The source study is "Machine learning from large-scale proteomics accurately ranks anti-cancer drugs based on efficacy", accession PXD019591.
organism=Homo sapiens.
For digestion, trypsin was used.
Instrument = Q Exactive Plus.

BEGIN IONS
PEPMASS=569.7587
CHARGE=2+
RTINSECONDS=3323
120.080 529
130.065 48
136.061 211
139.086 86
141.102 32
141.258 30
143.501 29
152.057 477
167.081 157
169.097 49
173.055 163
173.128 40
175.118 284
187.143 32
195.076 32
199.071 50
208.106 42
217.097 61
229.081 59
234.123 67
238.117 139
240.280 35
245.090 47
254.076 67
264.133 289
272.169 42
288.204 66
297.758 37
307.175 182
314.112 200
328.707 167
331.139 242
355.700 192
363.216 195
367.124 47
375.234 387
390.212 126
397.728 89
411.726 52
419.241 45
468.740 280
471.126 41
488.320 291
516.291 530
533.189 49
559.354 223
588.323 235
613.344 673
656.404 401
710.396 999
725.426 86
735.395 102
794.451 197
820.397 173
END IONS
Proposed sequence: NFS(+79.97)PPPFPR
Confidence: almost certain, 99%
Other contenders: -
Modified residues: phosphorylation on S3; Calculated mass: 1137.5008 Da; Share of listed intensity explained: 42%; Bond coverage: 6 of 8; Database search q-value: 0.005; Protein's organism: Homo sapiens
Fragment assignments: 120.080 = immonium F | 175.118 = y1 | 234.123 = a2 | 245.090 = b2-NH3 | 272.169 = y2 | 307.175 = y5++ | 331.139 = b3-H3PO4 | 355.700 = y6++ | 390.212 = y7-H3PO4++ | 419.241 = y3 | 516.291 = y4 | 613.344 = y5 | 710.396 = y6